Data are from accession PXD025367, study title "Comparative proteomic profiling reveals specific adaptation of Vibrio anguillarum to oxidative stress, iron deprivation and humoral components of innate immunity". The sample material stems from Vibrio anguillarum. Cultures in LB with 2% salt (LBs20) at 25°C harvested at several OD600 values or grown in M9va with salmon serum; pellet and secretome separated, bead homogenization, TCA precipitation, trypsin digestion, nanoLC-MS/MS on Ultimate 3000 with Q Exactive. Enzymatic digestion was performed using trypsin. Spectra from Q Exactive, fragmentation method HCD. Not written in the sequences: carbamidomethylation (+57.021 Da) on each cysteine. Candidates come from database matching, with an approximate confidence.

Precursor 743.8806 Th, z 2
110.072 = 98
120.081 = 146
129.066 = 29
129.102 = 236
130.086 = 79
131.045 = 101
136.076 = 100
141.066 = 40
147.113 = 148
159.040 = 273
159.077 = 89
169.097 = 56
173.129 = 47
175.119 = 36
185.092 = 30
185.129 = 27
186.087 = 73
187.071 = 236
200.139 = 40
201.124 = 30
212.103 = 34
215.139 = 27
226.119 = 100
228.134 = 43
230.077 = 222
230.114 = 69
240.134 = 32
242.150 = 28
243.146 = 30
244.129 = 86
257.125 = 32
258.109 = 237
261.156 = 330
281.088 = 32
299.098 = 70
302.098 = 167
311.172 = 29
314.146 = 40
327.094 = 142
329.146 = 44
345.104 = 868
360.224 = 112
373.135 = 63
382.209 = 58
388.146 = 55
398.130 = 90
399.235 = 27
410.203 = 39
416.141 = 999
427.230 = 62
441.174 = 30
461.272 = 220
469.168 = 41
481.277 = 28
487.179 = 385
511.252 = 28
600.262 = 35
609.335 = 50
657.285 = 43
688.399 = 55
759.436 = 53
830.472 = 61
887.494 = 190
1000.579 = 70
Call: [+43.0058]-DADAALGAANITVNK (confidence 0.90)
Mods: carbamylation on the N-terminus; Error: +2.9 ppm; Share of listed intensity explained: 81%; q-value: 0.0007; Protein match: Serine hydroxymethyltransferase (glyA, A0ABD4QW97); Position in protein: 331-345; Residues whose order the peaks leave open: N10-I11
Ions assigned:
110.072 = 98 = unknown
120.081 = 146 = unknown
129.066 = 29 = int. GA
129.102 = 236 = y1-H2O+
130.086 = 79 = y1-NH3+
131.045 = 101 = a1+
136.076 = 100 = unknown
141.066 = 40 = unknown
147.113 = 148 = y1+
159.040 = 273 = b1+
159.077 = 89 = int. AD-CO
169.097 = 56 = unknown
173.129 = 47 = int. TV-CO
175.119 = 36 = unknown
185.092 = 30 = unknown
185.129 = 27 = int. AL
186.087 = 73 = int. AN
187.071 = 236 = int. AD
200.139 = 40 = int. NI-CO
201.124 = 30 = int. TV
212.103 = 34 = unknown
215.139 = 27 = int. IT
226.119 = 100 = unknown
228.134 = 43 = int. NI
230.077 = 222 = b2+
230.114 = 69 = unknown
240.134 = 32 = unknown
242.150 = 28 = int. ALG
243.146 = 30 = y2-H2O+
244.129 = 86 = y2-NH3+
257.125 = 32 = int. AAN
258.109 = 237 = int. ADA
261.156 = 330 = y2+
281.088 = 32 = unknown
299.098 = 70 = unknown
302.098 = 167 = unknown
311.172 = 29 = unknown
314.146 = 40 = int. GAAN
327.094 = 142 = b3-H2O+
329.146 = 44 = int. ADAA
345.104 = 868 = b3+
360.224 = 112 = y3+
373.135 = 63 = unknown
382.209 = 58 = unknown
388.146 = 55 = a4+
398.130 = 90 = b4-H2O+
399.235 = 27 = unknown
410.203 = 39 = unknown
416.141 = 999 = b4+
427.230 = 62 = unknown
441.174 = 30 = unknown
461.272 = 220 = y4+
469.168 = 41 = b5-H2O+
481.277 = 28 = unknown
487.179 = 385 = b5+
511.252 = 28 = unknown
600.262 = 35 = b6+
609.335 = 50 = unknown
657.285 = 43 = b7+
688.399 = 55 = y6+
759.436 = 53 = y7+
830.472 = 61 = y8+
887.494 = 190 = y9+
1000.579 = 70 = y10+